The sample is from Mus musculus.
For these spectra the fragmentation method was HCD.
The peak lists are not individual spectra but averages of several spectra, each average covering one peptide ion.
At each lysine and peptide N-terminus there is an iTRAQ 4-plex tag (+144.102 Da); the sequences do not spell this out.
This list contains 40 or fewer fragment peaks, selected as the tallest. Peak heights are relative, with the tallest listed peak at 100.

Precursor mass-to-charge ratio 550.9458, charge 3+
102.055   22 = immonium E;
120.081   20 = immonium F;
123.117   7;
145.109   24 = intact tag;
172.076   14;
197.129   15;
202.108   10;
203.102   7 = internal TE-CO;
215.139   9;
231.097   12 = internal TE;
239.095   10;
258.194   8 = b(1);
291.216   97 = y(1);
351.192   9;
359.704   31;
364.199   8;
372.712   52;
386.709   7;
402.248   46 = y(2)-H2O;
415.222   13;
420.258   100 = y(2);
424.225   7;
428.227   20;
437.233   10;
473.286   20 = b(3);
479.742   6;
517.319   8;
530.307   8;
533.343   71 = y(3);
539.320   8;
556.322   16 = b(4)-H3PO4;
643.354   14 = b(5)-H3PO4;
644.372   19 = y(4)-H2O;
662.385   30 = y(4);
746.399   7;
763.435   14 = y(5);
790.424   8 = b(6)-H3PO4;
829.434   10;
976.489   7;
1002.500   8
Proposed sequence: LTNT[+79.9663]SFTEIEK - 0.50; alternatively LTNTS[+79.9663]FTEIEK - 0.45
Taxon: Mus musculus